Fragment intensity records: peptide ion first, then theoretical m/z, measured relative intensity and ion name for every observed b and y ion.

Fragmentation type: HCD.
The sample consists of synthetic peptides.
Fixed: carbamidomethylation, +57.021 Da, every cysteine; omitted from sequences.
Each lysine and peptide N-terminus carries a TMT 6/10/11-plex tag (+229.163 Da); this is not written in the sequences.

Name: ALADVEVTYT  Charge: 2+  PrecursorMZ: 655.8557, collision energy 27
[120.0655,10] (y1) / [283.1288,190] (y2) / [384.1765,30] (y3) / [414.2914,10] (b2) / [485.3285,30] (b3) / [600.3555,210] (b4) / [699.4238,410] (b5) / [828.4664,1000] (b6)
[927.5349,550] (b7) / [1028.5825,440] (b8)

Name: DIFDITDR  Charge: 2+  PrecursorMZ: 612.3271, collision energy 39
[175.1190,1000] (y1) / [290.1459,50] (y2) / [345.1971,480] (b1) / [391.1936,60] (y3) / [458.2812,240] (b2) / [504.2776,720] (y4) / [605.3496,150] (b3) / [619.3046,50] (y5)
[720.3766,960] (b4) / [766.3730,80] (y6) / [833.4606,120] (b5) / [879.4570,200] (y7) / [934.5083,40] (b6) / [1049.5353,160] (b7)

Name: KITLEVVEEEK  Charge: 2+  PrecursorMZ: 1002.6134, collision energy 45
[376.2757,540] (y1) / [505.3183,180] (y2) / [522.3469,200] (b5^2) / [571.8811,70] (b6^2) / [587.4281,1000] (b1) / [634.3609,160] (y3) / [700.5121,270] (b2) / [763.4035,120] (y4)
[801.5599,290] (b3) / [862.4719,90] (y5) / [914.6439,230] (b4) / [961.5403,70] (y6) / [1043.6865,590] (b5) / [1090.5829,30] (y7) / [1142.7549,170] (b6) / [1241.8234,60] (b7)
[1370.8660,40] (b8) / [1417.7987,30] (y10)

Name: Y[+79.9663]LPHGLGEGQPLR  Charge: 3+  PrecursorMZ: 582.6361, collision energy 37
[175.1190,320] (y1) / [288.2030,20] (y2) / [385.2558,180] (y3) / [410.7014,740] (b4^2) / [439.2122,900] (b5^2) / [473.1999,310] (b1) / [495.7542,150] (b6^2) / [513.3143,30] (y4)
[524.2650,150] (b7^2) / [532.2858,70] (y10^2) / [570.3358,360] (y5) / [580.8122,40] (y11^2) / [586.2839,990] (b2) / [588.7863,120] (b8^2) / [617.2969,120] (b9^2) / [681.3262,200] (b10^2)
[683.3367,190] (b3) / [699.3784,120] (y6) / [756.3999,780] (y7) / [820.3956,70] (b4) / [869.4839,280] (y8) / [877.4171,20] (b5) / [926.5054,1000] (y9) / [1063.5643,80] (y10)
[1160.6171,50] (y11)

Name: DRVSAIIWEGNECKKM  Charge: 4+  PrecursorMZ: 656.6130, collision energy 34
[150.0583,40] (y1) / [251.1528,360] (b2^2) / [300.6870,30] (b3^2) / [344.2030,210] (b4^2) / [345.1971,290] (b1) / [379.7216,580] (b5^2) / [432.7907,100] (y3^2) / [436.2636,1000] (b6^2)
[492.8056,920] (b7^2) / [501.2982,50] (b2) / [507.3162,270] (y2) / [512.8060,310] (y4^2) / [547.2827,10] (y9^3) / [577.3273,150] (y5^2) / [585.8453,280] (b8^2) / [600.3667,20] (b3)
[634.3488,180] (y6^2) / [646.3511,30] (y12^3) / [650.3666,370] (b9^2) / [662.8595,890] (y7^2) / [678.8773,110] (b10^2) / [687.3987,40] (b4) / [706.3787,20] (b14^3) / [727.3808,570] (y8^2)
[735.8987,80] (b11^2) / [758.4358,170] (b5) / [760.4183,60] (y15^3) / [800.4200,60] (b12^2) / [820.4205,580] (y9^2) / [871.5199,300] (b6) / [876.9625,150] (y10^2) / [933.5045,40] (y11^2)
[984.6039,210] (b7) / [1024.6047,20] (y4) / [1153.6473,30] (y5) / [1324.7118,20] (y7) / [1453.7544,10] (y8) / [1470.7903,20] (b11)

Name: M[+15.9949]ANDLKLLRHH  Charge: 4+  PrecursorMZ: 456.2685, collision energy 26
[156.0768,990] (y1) / [293.1357,30] (y2) / [338.2061,80] (y5^2) / [344.8925,30] (y6^3) / [377.2056,90] (b1) / [382.5871,390] (y7^3) / [448.2427,80] (b2) / [449.2368,110] (y3)
[482.6228,40] (y10^3) / [510.6461,170] (b9^3) / [516.8350,530] (y6^2) / [556.3324,1000] (b10^3) / [574.3309,200] (b6^2) / [630.8906,220] (y8^2) / [675.4049,190] (y5) / [677.3126,310] (b4)
[765.4655,40] (b9^2)

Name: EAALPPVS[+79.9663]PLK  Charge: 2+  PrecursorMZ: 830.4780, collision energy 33
[359.2128,130] (b1) / [376.2757,160] (y1) / [430.2499,100] (b2) / [489.3598,20] (y2) / [501.2870,440] (b3) / [523.7961,50] (y7^2) / [586.4125,320] (y3) / [614.3711,1000] (b4)
[711.4238,40] (b5) / [753.4109,10] (y4) / [907.5450,20] (b7) / [1046.5848,80] (y7)

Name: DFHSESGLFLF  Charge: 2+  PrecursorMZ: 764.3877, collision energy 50
[166.0863,70] (y1) / [279.1703,20] (y2) / [345.1971,800] (b1) / [423.2032,80] (b5^2) / [466.7192,60] (b6^2) / [492.2656,1000] (b2) / [495.2299,40] (b7^2) / [629.3245,290] (b3)
[716.3565,60] (b4) / [845.3991,50] (b5) / [932.4312,30] (b6) / [989.4526,20] (b7)

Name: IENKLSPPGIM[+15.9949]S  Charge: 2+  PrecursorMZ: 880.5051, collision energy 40
[253.0853,160] (y2) / [343.2543,290] (b1) / [366.1693,20] (y3) / [472.2969,790] (b2) / [520.2436,150] (y5) / [572.3605,1000] (b6^2) / [586.3398,180] (b3) / [617.2963,240] (y6)
[620.8869,170] (b7^2) / [669.4133,40] (b8^2) / [697.9240,420] (b9^2) / [754.4661,70] (b10^2) / [943.5977,340] (b4) / [1056.6818,190] (b5) / [1143.7137,190] (b6) / [1240.7666,10] (b7)
[1394.8408,10] (b9)

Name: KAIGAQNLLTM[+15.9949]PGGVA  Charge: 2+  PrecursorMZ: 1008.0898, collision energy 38
[189.1234,15] (y2) / [246.1448,15] (y3) / [303.1663,31] (y4) / [400.2191,615] (y5) / [547.2545,31] (y6) / [587.4281,262] (b1) / [627.9003,1000] (b8^2) / [658.4652,200] (b2)
[684.4424,308] (b9^2) / [734.9662,139] (b10^2) / [771.5493,154] (b3) / [808.4839,15] (b11^2) / [828.5707,92] (b4) / [899.6078,108] (b5) / [1027.6664,92] (b6) / [1141.7094,246] (b7)
[1254.7935,139] (b8) / [1367.8774,77] (b9) / [1468.9252,46] (b10)

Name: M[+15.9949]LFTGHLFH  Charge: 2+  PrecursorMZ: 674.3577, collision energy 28
[156.0768,1000] (y1) / [303.1452,520] (y2) / [377.2056,30] (b1) / [416.2292,110] (y3) / [466.7467,690] (b6^2) / [490.2897,30] (b2) / [523.2888,590] (b7^2) / [553.2881,20] (y4)
[596.8229,360] (b8^2) / [610.3096,20] (y5) / [637.3581,40] (b3) / [711.3573,10] (y6) / [738.4058,60] (b4) / [795.4272,160] (b5) / [858.4257,20] (y7) / [932.4861,330] (b6)
[971.5098,40] (y8) / [1045.5702,340] (b7) / [1192.6387,510] (b8)